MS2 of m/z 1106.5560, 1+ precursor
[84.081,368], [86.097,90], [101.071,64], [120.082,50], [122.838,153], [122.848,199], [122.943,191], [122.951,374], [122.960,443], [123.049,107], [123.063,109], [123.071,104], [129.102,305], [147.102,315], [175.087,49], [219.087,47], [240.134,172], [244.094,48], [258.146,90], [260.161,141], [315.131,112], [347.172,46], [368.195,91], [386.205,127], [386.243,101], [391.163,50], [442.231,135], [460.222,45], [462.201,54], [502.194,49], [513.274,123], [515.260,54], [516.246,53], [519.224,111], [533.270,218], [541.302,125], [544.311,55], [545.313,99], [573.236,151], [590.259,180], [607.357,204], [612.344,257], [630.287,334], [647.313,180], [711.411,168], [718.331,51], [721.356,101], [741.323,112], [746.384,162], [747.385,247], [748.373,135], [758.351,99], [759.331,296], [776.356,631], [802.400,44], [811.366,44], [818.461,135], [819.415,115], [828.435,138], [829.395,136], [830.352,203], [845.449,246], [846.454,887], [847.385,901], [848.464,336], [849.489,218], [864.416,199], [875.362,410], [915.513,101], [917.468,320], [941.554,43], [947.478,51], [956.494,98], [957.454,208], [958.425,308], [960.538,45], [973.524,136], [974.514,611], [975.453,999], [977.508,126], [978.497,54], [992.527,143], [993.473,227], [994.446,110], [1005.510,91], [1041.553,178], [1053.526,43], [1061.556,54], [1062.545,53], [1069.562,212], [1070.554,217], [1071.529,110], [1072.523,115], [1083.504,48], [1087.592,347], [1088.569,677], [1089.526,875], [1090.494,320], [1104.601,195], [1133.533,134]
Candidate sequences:
* KEQFNEAQL, 0.90
Molecular formula: C48H75N13O17
Calculated mass: 1105.5404 Da
Precursor error: +7.5 ppm
Explained intensity: 34%
Cleavages seen: 7 of 8
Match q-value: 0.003
Source protein: Nuclear factor erythroid 2-related factor 2 (NFE2L2, Q16236)
Position in protein: 487-495
Taxon: Homo sapiens
Observed mass: 1105.549 Da
Residues whose order the peaks leave open: K1-E2
Annotation: 84.081 (immonium K-NH3), 86.097 (immonium L/I), 101.071 (immonium Q), 120.082 (immonium F), 258.146 (b2), 260.161 (y2), 315.131 (internal-NEA), 386.205 (b3), 391.163 (internal-FNE), 442.231 (y4-H2O), 462.201 (internal-FNEA), 515.260 (b4-H2O), 516.246 (b4-NH3), 533.270 (b4), 630.287 (b5-NH3), 647.313 (b5), 721.356 (y6), 758.351 (b6-H2O), 759.331 (b6-NH3), 776.356 (b6), 829.395 (b7-H2O), 847.385 (b7), 957.454 (b8-H2O), 958.425 (b8-NH3), 975.453 (b8), 1089.526 (p-NH3)

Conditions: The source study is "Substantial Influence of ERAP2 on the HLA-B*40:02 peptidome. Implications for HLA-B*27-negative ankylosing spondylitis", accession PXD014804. The sample was prepared from Homo sapiens. The workflow contained no protease digestion step. Mass spectrometer Q Exactive, fragmentation HCD.